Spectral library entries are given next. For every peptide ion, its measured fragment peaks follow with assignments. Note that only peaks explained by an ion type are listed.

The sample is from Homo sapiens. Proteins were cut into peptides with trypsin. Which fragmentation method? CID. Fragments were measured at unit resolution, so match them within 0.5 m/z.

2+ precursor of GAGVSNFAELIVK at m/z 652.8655
(246.22, 111) "y2",(257.18, 138) "a4",(285.10, 161) "b4",(359.38, 115) "y3",(472.46, 146) "y4",
(601.52, 125) "y5",(615.60, 97) "y12-H2O++",(624.47, 277) "y12++",(633.52, 227) "b7",(672.53, 316) "y6",
(673.53, 136) "y6 isotope",(819.60, 168) "y7",(933.65, 202) "y8",(934.68, 114) "y8 isotope",(946.59, 105) "b10",
(1020.65, 1000) "y9",(1021.68, 460) "y9 isotope",(1059.57, 138) "b11"
Match probability: 99%